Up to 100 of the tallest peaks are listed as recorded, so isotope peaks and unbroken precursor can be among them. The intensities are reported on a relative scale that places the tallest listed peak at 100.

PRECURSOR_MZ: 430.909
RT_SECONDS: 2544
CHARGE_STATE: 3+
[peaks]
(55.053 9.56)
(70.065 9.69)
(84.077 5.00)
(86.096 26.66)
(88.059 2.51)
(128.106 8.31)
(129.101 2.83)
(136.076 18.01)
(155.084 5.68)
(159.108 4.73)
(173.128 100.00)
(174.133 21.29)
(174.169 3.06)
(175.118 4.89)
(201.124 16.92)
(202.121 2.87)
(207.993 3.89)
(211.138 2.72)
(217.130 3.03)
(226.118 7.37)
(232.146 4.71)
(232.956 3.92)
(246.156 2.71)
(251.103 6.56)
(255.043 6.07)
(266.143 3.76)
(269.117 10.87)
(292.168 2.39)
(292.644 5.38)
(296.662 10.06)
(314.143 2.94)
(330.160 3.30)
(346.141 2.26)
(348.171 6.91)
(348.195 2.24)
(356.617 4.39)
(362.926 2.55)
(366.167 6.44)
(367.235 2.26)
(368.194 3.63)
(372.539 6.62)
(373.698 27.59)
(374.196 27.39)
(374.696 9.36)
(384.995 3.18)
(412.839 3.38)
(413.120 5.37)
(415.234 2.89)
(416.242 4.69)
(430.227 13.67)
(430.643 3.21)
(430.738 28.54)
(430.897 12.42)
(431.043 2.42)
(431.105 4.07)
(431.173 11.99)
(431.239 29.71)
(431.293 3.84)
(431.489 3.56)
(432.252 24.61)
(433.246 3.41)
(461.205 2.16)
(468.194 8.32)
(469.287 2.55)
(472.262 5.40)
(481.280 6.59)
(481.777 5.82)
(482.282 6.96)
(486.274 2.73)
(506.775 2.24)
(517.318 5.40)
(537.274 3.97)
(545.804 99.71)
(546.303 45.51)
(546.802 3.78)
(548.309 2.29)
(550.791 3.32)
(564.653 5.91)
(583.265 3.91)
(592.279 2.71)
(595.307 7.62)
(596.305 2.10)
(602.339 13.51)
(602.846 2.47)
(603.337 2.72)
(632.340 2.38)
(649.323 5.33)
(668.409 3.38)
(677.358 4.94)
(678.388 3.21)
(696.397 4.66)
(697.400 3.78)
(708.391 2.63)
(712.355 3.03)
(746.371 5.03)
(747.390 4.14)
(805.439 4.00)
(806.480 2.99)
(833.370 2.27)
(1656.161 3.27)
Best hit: SIERPLYSVAR
Reliability: secure, 99%
Modifications: none
Chemical formula: C57H95N17O17
Cleavages seen: 8 of 10
Order taken from the database: Y7-V9
Annotation: 70.065 (imm. P); 86.096 (imm. L/I); 136.076 (imm. Y); 173.128 (a2); 174.133 (a2 isotope); 175.118 (y1); 201.124 (b2); 246.156 (y2); 251.103 (internal YS); 292.168 (b5++); 330.160 (b3); 415.234 (y4-NH3); 481.280 (y8++); 486.274 (b4); 545.804 (y9++); 546.303 (y9++ isotope); 546.802 (y9++ 2nd isotope); 595.307 (y5); 596.305 (y5 isotope); 602.339 (y10++); 602.846 (y10++ isotope); 668.409 (a6); 678.388 (b6-H2O); 696.397 (b6); 697.400 (b6 isotope); 708.391 (y6); 805.439 (y7)

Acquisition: The sample analysed here came from Haloferax mediterranei ATCC 33500. Conditions of this sample: strain: R-4 (ATCC 33500); material: membrane fraction (detergent micelles); genotype: wild type; treatment: anaerobic with 50 mM nitrate (denitrifying); time: 6 days anaerobic incubation; medium: 20% salt water with 0.5% yeast extract; extract: Triton X-100 solubilised membrane proteins; method: reversed-phase peptide LC, positive ESI QTOF, Auto MS/MS. Enzymatic digestion was performed using trypsin. Spectra were acquired by CID fragmentation.